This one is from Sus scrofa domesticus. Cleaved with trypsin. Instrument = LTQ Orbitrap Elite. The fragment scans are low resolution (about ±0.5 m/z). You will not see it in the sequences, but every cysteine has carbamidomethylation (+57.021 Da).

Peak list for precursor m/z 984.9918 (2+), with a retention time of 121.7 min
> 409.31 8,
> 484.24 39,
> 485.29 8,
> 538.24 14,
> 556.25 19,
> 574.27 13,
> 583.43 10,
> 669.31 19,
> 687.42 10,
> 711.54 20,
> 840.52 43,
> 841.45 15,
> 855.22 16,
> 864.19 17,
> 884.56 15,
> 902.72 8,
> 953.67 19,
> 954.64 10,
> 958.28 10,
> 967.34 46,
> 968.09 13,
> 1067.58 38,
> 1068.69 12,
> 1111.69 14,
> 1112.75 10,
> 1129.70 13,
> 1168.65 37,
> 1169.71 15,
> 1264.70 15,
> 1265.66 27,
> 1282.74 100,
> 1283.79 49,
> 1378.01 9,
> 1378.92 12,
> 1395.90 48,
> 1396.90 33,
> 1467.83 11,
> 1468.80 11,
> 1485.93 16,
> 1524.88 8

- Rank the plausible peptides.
  ELTTEINTNIEQVSSYK
Certainty: near certain, 99%

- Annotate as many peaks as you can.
  484.24: y4
485.29: y4 13C
556.25: b5-H2O
574.27: b5
583.43: y5
669.31: b6-H2O
687.42: b6
711.54: y6
840.52: y7
841.45: y7 13C
855.22: y15-H2O++
864.19: y15++
884.56: b8-H2O
902.72: b8
953.67: y8
954.64: y8 13C
1067.58: y9
1068.69: y9 13C
1111.69: b10-H2O
1129.70: b10
1168.65: y10
1169.71: y10 13C
1264.70: y11-H2O
1265.66: y11-NH3
1282.74: y11
1283.79: y11 13C
1378.92: y12-NH3
1395.90: y12
1396.90: y12 13C
1467.83: b13-H2O
1485.93: b13
1524.88: y13

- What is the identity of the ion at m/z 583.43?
  For m/z 583.43, the assignment is y5: the last 5 residues (VSSYK), charge 1+.

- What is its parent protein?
  Keratin, type I cytoskeletal 10 (KRT10, I3LDS3), residues 358 to 374 (not unique: other genes encoding it, 12).